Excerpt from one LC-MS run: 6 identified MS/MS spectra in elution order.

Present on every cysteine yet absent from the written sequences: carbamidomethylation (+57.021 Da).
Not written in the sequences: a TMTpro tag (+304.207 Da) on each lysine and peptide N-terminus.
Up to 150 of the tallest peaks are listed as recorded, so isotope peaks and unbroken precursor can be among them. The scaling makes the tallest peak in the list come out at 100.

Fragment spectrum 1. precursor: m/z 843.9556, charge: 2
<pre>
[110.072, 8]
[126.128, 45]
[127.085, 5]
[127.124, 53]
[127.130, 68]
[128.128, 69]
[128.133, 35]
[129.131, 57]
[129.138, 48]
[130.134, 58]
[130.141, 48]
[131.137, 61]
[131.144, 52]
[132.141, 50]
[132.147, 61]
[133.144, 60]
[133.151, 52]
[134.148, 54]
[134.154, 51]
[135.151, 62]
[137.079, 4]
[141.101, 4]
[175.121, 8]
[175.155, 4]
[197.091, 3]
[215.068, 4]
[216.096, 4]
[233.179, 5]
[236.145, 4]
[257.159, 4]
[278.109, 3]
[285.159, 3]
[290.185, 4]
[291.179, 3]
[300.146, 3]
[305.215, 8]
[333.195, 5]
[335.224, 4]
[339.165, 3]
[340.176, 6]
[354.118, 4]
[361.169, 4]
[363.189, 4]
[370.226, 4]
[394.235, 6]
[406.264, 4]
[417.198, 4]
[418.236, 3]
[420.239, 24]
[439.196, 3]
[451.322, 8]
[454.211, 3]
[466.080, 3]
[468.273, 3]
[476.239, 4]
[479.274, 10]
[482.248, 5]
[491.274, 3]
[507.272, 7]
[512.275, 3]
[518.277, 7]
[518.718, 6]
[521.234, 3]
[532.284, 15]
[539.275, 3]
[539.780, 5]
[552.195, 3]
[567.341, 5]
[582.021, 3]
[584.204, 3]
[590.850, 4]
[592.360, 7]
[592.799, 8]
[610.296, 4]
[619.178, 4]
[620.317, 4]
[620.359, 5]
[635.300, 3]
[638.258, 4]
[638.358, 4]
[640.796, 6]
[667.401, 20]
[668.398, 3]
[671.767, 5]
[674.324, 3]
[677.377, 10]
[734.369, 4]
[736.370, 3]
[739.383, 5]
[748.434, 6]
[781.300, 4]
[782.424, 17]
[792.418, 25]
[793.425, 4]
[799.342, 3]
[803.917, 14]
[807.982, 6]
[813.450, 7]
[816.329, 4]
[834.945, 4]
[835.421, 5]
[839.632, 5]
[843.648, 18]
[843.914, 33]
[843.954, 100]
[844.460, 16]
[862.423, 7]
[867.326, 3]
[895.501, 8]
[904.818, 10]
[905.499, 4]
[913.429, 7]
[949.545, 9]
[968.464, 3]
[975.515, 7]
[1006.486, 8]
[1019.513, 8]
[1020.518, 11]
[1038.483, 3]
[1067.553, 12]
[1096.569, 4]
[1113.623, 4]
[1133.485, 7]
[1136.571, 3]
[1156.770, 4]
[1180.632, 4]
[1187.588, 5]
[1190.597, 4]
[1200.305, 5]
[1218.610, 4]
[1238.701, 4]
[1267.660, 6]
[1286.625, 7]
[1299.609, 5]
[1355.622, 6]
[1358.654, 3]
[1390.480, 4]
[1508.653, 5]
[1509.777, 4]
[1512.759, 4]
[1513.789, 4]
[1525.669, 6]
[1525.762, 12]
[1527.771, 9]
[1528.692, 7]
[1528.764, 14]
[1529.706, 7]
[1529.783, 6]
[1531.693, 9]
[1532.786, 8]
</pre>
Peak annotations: 451.32 = y1 | 667.40 = y3 | 782.42 = y4 | 895.50 = y5 | 1067.55 = y7 | 1180.63 = y8 | 1267.66 = y9 | 420.24 = b1 | 507.27 = b2 | 620.36 = b3 | 677.38 = b4 | 792.42 = b5 | 905.50 = b6 | 1020.52 = b7 | 479.27 = a2 | 592.36 = a3 | 834.95 = prec-H2O++ | 843.95 = prec++ | 305.22 = tag ion | 126.13 = tag reporter | 127.12 = tag reporter | 127.13 = tag reporter | 128.13 = tag reporter | 128.13 = tag reporter | 129.13 = tag reporter | 129.14 = tag reporter | 130.13 = tag reporter | 130.14 = tag reporter | 131.14 = tag reporter | 131.14 = tag reporter | 132.14 = tag reporter | 132.15 = tag reporter | 133.14 = tag reporter | 133.15 = tag reporter | 134.15 = tag reporter | 134.15 = tag reporter | 135.15 = tag reporter | 668.40 = y3 isotope | 793.43 = b5 isotope | 844.46 = prec++ isotope
Top hit: DSLGDIDSEK
Assignment confidence: 99%
PTMs: only the fixed ones
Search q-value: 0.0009
Order not shown by the fragments: S8-E9

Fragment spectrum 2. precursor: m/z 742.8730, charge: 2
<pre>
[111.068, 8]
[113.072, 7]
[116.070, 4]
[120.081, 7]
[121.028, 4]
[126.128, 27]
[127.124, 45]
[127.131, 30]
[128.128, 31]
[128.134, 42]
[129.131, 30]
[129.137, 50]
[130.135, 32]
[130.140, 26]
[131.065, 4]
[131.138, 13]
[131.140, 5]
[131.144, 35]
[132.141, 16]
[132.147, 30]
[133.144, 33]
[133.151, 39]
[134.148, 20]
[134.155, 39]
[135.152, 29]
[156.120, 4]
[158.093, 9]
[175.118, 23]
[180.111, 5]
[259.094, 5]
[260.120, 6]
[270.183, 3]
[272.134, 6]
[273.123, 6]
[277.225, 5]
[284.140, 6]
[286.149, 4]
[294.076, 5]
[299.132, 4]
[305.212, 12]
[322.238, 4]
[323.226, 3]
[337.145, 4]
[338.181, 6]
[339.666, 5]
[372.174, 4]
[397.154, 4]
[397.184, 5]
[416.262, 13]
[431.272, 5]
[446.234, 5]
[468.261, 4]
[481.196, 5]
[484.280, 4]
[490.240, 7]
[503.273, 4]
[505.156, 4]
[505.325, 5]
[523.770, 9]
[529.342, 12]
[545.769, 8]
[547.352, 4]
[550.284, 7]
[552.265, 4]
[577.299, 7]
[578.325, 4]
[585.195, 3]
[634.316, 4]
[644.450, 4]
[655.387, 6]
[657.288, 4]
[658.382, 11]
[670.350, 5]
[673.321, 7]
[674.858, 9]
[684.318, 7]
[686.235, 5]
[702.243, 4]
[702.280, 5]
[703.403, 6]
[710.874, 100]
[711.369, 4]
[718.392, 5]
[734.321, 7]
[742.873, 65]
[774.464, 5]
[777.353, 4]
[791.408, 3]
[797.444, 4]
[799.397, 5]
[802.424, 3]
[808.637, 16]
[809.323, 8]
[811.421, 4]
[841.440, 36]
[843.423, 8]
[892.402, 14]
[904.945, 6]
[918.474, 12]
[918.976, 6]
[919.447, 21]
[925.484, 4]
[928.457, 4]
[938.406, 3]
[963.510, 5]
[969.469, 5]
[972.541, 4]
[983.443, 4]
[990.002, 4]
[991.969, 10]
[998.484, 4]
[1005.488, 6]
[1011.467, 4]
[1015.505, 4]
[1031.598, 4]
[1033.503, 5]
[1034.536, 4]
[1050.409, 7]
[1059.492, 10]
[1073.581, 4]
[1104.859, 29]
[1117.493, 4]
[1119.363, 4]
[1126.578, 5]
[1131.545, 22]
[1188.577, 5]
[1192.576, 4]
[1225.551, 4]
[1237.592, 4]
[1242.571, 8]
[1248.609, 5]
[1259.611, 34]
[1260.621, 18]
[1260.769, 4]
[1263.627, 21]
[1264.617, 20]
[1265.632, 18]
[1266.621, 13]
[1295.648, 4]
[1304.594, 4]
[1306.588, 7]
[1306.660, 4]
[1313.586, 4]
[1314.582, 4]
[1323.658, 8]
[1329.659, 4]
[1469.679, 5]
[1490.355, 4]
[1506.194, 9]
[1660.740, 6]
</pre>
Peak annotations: 175.12 = y1 | 416.26 = y3 | 529.34 = y4 | 658.38 = y5 | 918.47 = y7 | 1033.50 = y8 | 158.09 = y1-NH3 | 286.15 = y2-NH3 | 634.32 = b3-CH4SO | 892.40 = b5-CH4SO | 938.41 = b5-H2O | 1005.49 = b6-CH4SO | 710.87 = prec-CH4SO++ | 742.87 = prec++ | 305.21 = tag ion | 126.13 = tag reporter | 127.12 = tag reporter | 127.13 = tag reporter | 128.13 = tag reporter | 128.13 = tag reporter | 129.13 = tag reporter | 129.14 = tag reporter | 130.14 = tag reporter | 130.14 = tag reporter | 131.14 = tag reporter | 131.14 = tag reporter | 131.14 = tag reporter | 132.14 = tag reporter | 132.15 = tag reporter | 133.14 = tag reporter | 133.15 = tag reporter | 134.15 = tag reporter | 134.16 = tag reporter | 135.15 = tag reporter
Top hit: M(ox)DMEEIIQR
Assignment confidence: 90%
PTMs: oxidation on M1
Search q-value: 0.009
Order not shown by the fragments: M3-E4, I7-Q8

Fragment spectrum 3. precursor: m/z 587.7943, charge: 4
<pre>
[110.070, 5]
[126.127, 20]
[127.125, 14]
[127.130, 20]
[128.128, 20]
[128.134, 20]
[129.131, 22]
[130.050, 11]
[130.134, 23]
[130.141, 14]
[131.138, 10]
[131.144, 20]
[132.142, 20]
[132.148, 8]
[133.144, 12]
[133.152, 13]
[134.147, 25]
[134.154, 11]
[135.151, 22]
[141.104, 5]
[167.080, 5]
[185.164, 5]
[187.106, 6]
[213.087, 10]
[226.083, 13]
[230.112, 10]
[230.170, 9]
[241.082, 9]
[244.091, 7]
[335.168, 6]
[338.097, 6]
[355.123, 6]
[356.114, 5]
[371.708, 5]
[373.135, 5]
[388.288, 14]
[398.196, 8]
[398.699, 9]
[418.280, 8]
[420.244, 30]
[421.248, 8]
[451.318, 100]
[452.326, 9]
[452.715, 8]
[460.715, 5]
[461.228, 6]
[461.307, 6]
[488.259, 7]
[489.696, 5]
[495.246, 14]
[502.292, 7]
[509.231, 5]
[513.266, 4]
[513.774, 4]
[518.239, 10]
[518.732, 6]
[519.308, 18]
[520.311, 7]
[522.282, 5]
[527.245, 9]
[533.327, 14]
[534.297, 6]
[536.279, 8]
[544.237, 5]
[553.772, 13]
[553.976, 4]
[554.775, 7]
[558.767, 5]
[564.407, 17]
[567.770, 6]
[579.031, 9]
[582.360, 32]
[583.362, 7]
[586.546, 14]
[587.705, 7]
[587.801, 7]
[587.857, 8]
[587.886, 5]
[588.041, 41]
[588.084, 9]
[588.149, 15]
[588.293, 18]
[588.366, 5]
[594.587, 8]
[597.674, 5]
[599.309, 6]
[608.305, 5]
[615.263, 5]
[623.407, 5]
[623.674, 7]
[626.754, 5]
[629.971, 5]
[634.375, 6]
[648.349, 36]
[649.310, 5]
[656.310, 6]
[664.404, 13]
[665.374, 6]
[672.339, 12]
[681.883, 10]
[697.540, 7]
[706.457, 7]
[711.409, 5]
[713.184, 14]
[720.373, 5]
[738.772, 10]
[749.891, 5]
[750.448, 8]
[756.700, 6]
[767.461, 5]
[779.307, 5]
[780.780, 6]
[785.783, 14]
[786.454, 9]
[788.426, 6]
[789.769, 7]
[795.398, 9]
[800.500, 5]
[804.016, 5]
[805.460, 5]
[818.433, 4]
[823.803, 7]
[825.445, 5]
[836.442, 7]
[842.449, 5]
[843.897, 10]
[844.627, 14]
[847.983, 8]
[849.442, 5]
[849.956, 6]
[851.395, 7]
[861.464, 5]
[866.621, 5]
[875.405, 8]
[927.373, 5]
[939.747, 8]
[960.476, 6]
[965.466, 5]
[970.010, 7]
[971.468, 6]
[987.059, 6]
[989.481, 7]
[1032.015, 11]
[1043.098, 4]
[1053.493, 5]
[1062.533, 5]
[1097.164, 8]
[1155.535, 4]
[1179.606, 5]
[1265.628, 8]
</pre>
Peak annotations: 451.32 = y1 | 582.36 = y2 | 711.41 = y3 | 825.45 = y4 | 420.24 = b1 | 519.31 = b2 | 648.35 = b3 | 795.40 = b4 | 1053.49 = b7 | 1265.63 = b9 | 1179.61 = y7-NH3 | 989.48 = b7-CH4SO | 355.12 = internal EEN-H2O | 373.14 = internal EEN | 126.13 = tag reporter | 127.13 = tag reporter | 127.13 = tag reporter | 128.13 = tag reporter | 128.13 = tag reporter | 129.13 = tag reporter | 130.13 = tag reporter | 130.14 = tag reporter | 131.14 = tag reporter | 131.14 = tag reporter | 132.14 = tag reporter | 132.15 = tag reporter | 133.14 = tag reporter | 133.15 = tag reporter | 134.15 = tag reporter | 134.15 = tag reporter | 135.15 = tag reporter | 421.25 = b1 isotope | 452.33 = y1 isotope | 520.31 = b2 isotope | 583.36 = y2 isotope
Top hit: DVEM(ox)GNSVIEENEMK
Assignment confidence: 99%
PTMs: oxidation on M4
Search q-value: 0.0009
Order not shown by the fragments: G5-S7, V8-I9

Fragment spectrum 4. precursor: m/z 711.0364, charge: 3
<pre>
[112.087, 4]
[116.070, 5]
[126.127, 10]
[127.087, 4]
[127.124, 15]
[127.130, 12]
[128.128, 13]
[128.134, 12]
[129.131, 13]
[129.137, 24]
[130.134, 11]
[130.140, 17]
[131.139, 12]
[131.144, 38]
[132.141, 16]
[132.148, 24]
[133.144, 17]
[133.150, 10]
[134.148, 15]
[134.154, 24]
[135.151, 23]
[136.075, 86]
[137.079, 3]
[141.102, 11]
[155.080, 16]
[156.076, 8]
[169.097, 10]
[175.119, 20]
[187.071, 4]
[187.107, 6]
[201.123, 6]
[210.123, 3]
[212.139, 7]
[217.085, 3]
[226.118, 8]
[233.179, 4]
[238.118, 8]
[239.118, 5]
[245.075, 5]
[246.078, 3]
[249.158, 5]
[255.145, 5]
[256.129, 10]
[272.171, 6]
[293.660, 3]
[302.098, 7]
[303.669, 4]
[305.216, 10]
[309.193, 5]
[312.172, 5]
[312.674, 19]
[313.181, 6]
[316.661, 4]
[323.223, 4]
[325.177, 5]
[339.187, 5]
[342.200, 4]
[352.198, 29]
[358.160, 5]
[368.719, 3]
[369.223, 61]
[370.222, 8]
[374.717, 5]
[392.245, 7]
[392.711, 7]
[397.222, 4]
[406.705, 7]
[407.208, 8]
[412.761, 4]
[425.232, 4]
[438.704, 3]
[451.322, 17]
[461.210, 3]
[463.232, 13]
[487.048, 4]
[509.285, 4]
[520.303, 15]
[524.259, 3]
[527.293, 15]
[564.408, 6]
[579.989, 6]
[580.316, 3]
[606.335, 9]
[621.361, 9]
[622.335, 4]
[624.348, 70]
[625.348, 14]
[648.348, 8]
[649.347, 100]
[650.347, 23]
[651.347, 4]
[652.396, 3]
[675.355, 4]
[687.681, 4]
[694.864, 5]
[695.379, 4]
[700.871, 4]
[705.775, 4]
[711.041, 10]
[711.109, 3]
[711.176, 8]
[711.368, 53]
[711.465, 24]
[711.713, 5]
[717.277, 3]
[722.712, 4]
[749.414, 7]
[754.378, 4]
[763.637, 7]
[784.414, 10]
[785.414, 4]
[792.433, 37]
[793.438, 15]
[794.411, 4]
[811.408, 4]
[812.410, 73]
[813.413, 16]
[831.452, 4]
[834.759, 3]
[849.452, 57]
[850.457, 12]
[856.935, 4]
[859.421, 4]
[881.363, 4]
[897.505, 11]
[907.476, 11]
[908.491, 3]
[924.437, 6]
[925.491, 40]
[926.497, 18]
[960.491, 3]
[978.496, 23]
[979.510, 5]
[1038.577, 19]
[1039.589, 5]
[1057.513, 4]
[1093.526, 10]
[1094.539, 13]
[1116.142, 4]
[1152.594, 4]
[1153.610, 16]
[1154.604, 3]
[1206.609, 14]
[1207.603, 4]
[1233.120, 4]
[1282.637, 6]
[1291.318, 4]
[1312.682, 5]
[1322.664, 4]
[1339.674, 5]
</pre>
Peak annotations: 175.12 = y1 | 272.17 = y2 | 369.22 = y3 | 527.29 = y5 | 624.35 = y6 | 312.67 = y6++ | 695.38 = y7 | 792.43 = y8 | 849.45 = y9 | 425.23 = y9++ | 978.50 = y10 | 1093.53 = y11 | 1206.61 = y12 | 392.25 = b1 | 520.30 = b2 | 649.35 = b3 | 812.41 = b4 | 925.49 = b5 | 1038.58 = b6 | 1153.61 = b7 | 1282.64 = b8 | 1339.67 = b9 | 255.15 = y2-NH3 | 352.20 = y3-NH3 | 509.29 = y5-H2O | 606.34 = y6-H2O | 303.67 = y6-H2O++ | 339.19 = y7-H2O++ | 831.45 = y9-H2O | 960.49 = y10-H2O | 907.48 = b5-H2O | 784.41 = a4 | 711.04 = prec+++ | 127.09 = internal GP-CO | 141.10 = internal PA-CO | 155.08 = internal GP | 169.10 = internal PA | 187.07 = internal EG | 226.12 = internal GPA | 238.12 = internal PGT-H2O | 245.08 = internal DE | 256.13 = internal PGT | 302.10 = internal DEG | 342.20 = internal LLD | 358.16 = internal LDE | 112.09 = immonium R-NH3 | 136.08 = immonium Y | 126.13 = tag reporter | 127.12 = tag reporter | 127.13 = tag reporter | 128.13 = tag reporter | 128.13 = tag reporter | 129.13 = tag reporter | 129.14 = tag reporter | 130.13 = tag reporter | 130.14 = tag reporter | 131.14 = tag reporter | 131.14 = tag reporter | 132.14 = tag reporter | 132.15 = tag reporter | 133.14 = tag reporter | 133.15 = tag reporter | 134.15 = tag reporter | 134.15 = tag reporter | 135.15 = tag reporter | 137.08 = immonium Y isotope | 625.35 = y6 isotope | 650.35 = b3 isotope | 651.35 = b3 2nd isotope | 785.41 = a4 isotope | 793.44 = y8 isotope | 813.41 = b4 isotope | 850.46 = y9 isotope | 926.50 = b5 isotope | 1039.59 = b6 isotope | 1094.54 = y11 isotope | 1154.60 = b7 isotope | 1207.60 = y12 isotope
Top hit: SQEYLLDEGPAPGTPPR
Assignment confidence: 99%
PTMs: only the fixed ones
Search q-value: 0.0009
Order not shown by the fragments: G13-T14

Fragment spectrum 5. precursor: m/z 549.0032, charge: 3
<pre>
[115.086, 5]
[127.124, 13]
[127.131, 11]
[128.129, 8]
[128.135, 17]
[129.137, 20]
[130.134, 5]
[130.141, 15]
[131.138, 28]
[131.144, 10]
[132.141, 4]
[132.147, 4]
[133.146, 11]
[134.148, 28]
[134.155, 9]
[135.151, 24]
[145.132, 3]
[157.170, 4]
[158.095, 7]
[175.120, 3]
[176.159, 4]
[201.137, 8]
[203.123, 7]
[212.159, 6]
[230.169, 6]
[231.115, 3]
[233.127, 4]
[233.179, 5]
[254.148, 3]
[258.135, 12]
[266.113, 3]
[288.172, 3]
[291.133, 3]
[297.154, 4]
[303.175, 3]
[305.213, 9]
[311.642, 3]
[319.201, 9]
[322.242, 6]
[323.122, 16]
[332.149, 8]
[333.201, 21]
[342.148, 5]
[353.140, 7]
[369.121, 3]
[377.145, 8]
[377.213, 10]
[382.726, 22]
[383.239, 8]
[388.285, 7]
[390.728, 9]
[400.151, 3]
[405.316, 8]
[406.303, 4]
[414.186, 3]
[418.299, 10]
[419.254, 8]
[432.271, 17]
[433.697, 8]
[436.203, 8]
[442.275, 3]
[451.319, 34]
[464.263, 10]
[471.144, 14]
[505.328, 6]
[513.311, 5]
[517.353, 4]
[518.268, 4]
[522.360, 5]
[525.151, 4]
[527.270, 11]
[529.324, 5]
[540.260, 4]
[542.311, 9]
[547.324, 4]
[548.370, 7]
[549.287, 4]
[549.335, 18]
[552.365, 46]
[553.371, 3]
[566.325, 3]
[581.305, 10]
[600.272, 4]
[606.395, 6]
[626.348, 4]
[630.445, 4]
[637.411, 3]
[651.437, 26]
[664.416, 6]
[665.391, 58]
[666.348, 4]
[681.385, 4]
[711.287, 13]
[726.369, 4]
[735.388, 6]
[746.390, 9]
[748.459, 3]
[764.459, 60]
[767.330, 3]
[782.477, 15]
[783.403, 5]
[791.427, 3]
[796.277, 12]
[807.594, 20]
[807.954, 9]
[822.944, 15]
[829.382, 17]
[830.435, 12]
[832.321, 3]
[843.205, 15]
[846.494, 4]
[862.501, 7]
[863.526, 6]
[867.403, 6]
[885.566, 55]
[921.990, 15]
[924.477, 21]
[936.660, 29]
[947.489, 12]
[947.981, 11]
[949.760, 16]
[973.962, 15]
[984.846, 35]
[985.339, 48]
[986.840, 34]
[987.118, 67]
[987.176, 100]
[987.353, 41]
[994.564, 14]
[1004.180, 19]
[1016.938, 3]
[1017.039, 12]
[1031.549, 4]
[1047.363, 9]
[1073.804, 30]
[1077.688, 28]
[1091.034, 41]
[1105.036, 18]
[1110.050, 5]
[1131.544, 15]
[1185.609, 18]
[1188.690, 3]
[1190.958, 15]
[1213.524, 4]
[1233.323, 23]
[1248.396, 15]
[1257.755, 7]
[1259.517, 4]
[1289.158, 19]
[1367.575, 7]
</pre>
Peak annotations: 451.32 = y1 | 552.37 = y2 | 651.44 = y3 | 782.48 = y4 | 419.25 = b1 | 566.33 = b2 | 665.39 = b3 | 764.46 = b4 | 863.53 = b5 | 994.56 = b6 | 432.27 = y5-H2O++ | 846.49 = b5-NH3 | 305.21 = tag ion | 127.12 = tag reporter | 127.13 = tag reporter | 128.13 = tag reporter | 128.14 = tag reporter | 129.14 = tag reporter | 130.13 = tag reporter | 130.14 = tag reporter | 131.14 = tag reporter | 131.14 = tag reporter | 132.14 = tag reporter | 132.15 = tag reporter | 133.15 = tag reporter | 134.15 = tag reporter | 134.16 = tag reporter | 135.15 = tag reporter | 553.37 = y2 isotope
Top hit: NFVVVMVTK
Assignment confidence: 99%
PTMs: only the fixed ones
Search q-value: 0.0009
Order not shown by the fragments: none

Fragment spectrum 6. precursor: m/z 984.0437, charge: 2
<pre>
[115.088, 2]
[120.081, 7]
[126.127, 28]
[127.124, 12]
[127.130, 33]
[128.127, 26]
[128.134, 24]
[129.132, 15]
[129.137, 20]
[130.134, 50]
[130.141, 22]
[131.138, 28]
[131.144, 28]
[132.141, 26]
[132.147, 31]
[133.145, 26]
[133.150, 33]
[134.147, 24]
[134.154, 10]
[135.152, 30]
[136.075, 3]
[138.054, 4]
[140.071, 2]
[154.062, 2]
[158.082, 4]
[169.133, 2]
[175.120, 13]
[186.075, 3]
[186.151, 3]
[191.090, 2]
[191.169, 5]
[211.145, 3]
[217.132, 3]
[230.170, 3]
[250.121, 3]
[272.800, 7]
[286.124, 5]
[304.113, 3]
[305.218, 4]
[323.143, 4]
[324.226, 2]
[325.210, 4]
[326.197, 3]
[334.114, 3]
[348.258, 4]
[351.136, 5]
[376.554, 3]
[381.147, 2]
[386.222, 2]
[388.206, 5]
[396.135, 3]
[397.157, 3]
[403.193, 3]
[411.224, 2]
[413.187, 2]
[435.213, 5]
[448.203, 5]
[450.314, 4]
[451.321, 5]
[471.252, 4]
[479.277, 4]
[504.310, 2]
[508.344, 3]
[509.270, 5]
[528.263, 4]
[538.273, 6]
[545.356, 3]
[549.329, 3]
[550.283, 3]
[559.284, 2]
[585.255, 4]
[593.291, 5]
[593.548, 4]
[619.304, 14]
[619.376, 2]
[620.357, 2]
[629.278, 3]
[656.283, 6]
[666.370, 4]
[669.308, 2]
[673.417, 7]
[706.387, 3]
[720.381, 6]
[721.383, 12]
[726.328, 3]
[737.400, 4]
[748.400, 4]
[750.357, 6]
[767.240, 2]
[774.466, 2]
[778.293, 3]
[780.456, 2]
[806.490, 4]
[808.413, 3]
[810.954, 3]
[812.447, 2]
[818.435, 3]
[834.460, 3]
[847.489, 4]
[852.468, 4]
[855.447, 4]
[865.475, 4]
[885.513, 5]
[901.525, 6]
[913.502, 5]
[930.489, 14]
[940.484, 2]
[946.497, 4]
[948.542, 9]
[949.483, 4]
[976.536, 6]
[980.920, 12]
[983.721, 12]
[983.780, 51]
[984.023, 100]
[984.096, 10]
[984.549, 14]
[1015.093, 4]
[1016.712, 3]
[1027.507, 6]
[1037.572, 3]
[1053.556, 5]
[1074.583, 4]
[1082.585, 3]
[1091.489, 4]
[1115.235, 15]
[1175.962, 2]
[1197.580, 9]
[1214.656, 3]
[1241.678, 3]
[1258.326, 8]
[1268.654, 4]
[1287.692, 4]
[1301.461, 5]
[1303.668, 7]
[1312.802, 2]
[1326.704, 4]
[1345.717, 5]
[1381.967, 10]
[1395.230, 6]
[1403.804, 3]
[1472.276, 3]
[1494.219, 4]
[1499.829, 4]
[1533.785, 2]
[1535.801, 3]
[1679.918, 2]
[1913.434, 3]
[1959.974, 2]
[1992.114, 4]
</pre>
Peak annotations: 451.32 = y1 | 885.51 = y4 | 479.28 = b2 | 855.45 = b6 | 1082.59 = b8 | 1268.65 = b9 | 120.08 = immonium F | 126.13 = tag reporter | 127.12 = tag reporter | 127.13 = tag reporter | 128.13 = tag reporter | 128.13 = tag reporter | 129.13 = tag reporter | 129.14 = tag reporter | 130.13 = tag reporter | 130.14 = tag reporter | 131.14 = tag reporter | 131.14 = tag reporter | 132.14 = tag reporter | 132.15 = tag reporter | 133.15 = tag reporter | 133.15 = tag reporter | 134.15 = tag reporter | 134.15 = tag reporter | 135.15 = tag reporter
Top hit: SSAFGTLNWFTK
Assignment confidence: 90%
PTMs: only the fixed ones
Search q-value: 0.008
Order not shown by the fragments: S1-S2, A3-T6, L7-N8, F10-T11

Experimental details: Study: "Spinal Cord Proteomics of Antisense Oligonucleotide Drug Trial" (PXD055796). Sample: Homo sapiens. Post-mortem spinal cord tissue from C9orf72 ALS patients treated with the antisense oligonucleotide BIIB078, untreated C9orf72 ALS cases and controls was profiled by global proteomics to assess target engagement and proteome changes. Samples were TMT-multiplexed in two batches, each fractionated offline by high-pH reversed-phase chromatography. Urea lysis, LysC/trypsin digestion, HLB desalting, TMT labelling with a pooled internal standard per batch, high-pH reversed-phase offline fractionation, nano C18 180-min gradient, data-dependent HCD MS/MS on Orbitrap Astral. The sample: run type: fraction series; material: spinal cord tissue; extract: high-pH reversed-phase peptide fraction; fraction: 43. The proteins had been digested by trypsin. Acquisition details: instrument Orbitrap Astral, fragmentation HCD.